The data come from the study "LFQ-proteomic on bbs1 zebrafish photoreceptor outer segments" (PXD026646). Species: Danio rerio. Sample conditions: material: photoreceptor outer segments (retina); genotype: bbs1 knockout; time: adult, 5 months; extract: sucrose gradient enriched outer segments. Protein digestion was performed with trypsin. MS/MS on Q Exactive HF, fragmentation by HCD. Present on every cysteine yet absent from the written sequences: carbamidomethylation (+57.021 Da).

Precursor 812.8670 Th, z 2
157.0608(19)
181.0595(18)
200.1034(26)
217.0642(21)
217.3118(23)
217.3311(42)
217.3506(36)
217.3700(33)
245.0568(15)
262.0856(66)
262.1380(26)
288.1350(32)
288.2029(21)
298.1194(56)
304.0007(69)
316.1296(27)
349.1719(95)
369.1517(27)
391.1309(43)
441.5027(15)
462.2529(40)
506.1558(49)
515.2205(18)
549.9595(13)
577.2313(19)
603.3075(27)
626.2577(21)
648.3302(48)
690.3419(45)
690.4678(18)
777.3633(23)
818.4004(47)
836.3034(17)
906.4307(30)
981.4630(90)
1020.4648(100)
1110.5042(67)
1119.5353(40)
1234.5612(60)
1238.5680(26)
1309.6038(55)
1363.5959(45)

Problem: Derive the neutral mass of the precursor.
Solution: The m/z less the proton mass (1.00728), all multiplied by 2, is 1623.719 Da.

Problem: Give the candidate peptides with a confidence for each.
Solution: EWAQEYQSGEELR
Confidence in the match: confident, 99%
Could also be: n/a

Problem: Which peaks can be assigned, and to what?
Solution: 288.2029 = y2, 603.3075 = y5, 690.3419 = y6, 818.4004 = y7, 981.4630 = y8, 1110.5042 = y9, 1238.5680 = y10, 1309.6038 = y11, 316.1296 = b2, 515.2205 = b4, 298.1194 = b2-H2O, 369.1517 = b3-H2O, 626.2577 = b5-H2O, 288.1350 = a2
Further peaks fit a co-eluting peptide: M(+15.99)NEDVNEEWISDK (2+, m/z 812.84): 262.0856 = b2, 262.1380 = y2, 349.1719 = y3, 391.1309 = b3, 462.2529 = y4, 506.1558 = b4, 648.3302 = y5, 1020.4648 = y8, 1119.5353 = y9, 1234.5612 = y10, 1363.5959 = y11